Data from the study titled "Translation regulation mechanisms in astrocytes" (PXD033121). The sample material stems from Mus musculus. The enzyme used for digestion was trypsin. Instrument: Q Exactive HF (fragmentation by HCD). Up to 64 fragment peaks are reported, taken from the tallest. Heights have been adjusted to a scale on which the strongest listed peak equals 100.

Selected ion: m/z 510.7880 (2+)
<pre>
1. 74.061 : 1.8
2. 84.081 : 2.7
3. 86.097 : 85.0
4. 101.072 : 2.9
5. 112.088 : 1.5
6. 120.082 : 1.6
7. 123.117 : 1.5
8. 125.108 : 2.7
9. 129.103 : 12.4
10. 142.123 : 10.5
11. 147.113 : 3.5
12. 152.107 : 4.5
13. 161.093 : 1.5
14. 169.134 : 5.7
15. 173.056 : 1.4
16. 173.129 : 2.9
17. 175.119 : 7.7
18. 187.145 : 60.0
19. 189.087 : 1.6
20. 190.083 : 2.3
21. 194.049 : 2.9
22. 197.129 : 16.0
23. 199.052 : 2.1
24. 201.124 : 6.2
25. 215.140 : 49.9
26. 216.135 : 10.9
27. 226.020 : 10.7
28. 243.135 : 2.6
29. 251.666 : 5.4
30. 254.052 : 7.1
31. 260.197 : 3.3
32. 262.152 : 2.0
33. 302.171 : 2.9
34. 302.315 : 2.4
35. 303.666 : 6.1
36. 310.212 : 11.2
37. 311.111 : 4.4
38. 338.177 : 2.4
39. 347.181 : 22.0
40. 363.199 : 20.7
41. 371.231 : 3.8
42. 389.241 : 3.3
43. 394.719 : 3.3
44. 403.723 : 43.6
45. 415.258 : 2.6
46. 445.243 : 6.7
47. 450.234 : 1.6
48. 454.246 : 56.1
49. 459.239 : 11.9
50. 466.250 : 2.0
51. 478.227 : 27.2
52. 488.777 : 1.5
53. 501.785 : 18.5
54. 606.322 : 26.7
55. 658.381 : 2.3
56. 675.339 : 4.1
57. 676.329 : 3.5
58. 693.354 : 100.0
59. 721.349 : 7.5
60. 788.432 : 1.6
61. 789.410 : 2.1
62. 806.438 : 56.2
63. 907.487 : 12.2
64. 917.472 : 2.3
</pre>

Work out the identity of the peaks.
175.119: y1 | 262.152: y2 | 363.199: y3 | 478.227: y4 | 606.322: y5 | 303.666: y5²⁺ | 693.354: y6 | 347.181: y6²⁺ | 806.438: y7 | 403.723: y7²⁺ | 907.487: y8 | 454.246: y8²⁺ | 215.140: b2 | 415.258: b4 | 658.381: b6 | 675.339: y6-H2O | 676.329: y6-NH3 | 338.177: y6-H2O²⁺ | 788.432: y7-H2O | 789.410: y7-NH3 | 394.719: y7-H2O²⁺ | 445.243: y8-H2O²⁺ | 197.129: b2-H2O | 310.212: b3-H2O | 187.145: a2 | 501.785: p-H2O²⁺ | 161.093: int TS-CO | 173.129: int IS-CO | 189.087: int TS | 201.124: int IS | 216.135: int SK | 302.171: int TIS | 74.061: imm. T | 84.081: imm. K-NH3 | 86.097: imm. L/I | 112.088: imm. R-NH3

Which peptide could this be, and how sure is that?
LTISKDTSR
Confidence: 0.99

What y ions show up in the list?
y1, y2, y3, y4, y5, y6, y7 and y8.

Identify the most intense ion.
The ion observed at m/z 693.354 is y6. It represents the last 6 residues (SKDTSR), charge 1+.

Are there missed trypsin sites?
The peptide has 1, after K5.

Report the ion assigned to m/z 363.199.
m/z 363.199 = y3; the last 3 residues (TSR), charge 1+.